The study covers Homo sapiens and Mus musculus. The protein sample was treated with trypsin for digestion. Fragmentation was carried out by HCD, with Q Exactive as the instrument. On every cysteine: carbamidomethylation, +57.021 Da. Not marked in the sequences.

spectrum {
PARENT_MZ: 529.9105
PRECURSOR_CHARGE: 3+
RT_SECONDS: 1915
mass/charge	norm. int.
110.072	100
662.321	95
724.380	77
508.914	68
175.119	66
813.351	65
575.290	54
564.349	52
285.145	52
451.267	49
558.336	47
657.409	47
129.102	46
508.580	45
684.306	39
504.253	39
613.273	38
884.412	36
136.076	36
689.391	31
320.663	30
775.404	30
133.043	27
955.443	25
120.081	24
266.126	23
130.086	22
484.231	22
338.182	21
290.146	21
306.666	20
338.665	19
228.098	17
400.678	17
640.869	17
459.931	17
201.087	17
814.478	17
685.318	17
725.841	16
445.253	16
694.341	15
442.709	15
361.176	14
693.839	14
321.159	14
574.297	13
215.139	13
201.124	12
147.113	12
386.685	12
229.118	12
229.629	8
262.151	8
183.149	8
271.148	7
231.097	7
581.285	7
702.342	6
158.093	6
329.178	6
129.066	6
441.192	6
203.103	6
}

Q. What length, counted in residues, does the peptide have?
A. Peptide length = 12 residues.

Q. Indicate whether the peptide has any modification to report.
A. Yes, report oxidation on M5.

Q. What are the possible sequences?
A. HGKYM[+15.9949]ACCLLYR
Confidence in the match: 99%
Alternative assignments: -

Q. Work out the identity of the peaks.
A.
y1	175.119
y2	338.182
y3	451.267
y4	564.349
y5	724.380
y6	884.412
y6++	442.709
y7	955.443
y11++	725.841
y1-NH3	158.093
y2-NH3	321.159
y11-CH4SO++	693.839
parent-CH4SO+++	508.580
H immonium	110.072
C(cam) immonium	133.043
Y immonium	136.076
parent-CH4SO+++ isotope	508.914
y11-CH4SO++ isotope	694.341
Probably co-isolated: HQAFEAELSANQSR/3 at m/z 529.92, with y2 262.151, b2 266.126, b4 484.231, y4 504.253, y5 575.290, b5 613.273, y6 662.321, b6 684.306, y7 775.404, b7 813.351